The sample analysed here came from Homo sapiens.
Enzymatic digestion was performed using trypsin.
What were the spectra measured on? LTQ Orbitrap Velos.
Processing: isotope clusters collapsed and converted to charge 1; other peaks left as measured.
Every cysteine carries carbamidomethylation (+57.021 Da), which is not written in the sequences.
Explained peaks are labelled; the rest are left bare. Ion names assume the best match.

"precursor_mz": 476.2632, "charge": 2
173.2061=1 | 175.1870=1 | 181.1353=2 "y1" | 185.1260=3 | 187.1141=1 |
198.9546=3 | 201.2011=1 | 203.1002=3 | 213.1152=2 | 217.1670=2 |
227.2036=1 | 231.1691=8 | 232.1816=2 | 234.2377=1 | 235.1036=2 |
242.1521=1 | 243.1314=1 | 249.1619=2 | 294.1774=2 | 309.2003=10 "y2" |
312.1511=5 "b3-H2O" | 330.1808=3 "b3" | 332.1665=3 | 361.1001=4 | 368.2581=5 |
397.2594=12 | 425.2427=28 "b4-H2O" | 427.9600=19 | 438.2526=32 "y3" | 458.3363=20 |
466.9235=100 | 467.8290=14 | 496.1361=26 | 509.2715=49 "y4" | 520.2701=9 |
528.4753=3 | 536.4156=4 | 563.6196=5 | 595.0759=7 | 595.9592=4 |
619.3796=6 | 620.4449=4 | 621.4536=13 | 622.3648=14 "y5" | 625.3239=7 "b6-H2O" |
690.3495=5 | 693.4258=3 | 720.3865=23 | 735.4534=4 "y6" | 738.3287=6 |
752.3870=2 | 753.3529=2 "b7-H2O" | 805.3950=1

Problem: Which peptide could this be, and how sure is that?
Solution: ESLLAEQR[Label:13C(6)]
Confidence: 0.99

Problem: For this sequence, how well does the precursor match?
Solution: m/z calculated: 476.2637. Resulting error: -1.0 ppm.

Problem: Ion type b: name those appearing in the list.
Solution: b3.

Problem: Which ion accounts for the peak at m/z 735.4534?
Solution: The ion observed at m/z 735.4534 is y6. It represents the last 6 residues (LLAEQR), charge 1+.